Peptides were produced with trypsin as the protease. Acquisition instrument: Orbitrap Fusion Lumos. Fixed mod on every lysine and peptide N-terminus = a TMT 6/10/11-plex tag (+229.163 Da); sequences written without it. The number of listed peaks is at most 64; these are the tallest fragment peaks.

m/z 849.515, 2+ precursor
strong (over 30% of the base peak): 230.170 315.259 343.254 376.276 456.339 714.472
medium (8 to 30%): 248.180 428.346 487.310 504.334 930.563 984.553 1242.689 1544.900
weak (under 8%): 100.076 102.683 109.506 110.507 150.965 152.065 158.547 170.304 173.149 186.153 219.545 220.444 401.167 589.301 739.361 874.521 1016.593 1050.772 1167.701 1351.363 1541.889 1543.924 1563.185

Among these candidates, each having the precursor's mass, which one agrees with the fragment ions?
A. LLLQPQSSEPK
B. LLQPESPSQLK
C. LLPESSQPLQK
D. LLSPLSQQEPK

C; LLPESSQPLQK.

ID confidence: very strong
Peak labels:
* 230.170 = cleaved tag
* 315.259 = a1
* 343.254 = b1
* 376.276 = y1
* 401.167 = int(PESS)
* 428.346 = a2
* 456.339 = b2
* 487.310 = y2-NH3
* 504.334 = y2
* 714.472 = y4
* 984.553 = b7
* 1016.593 = y7
* 1242.689 = y9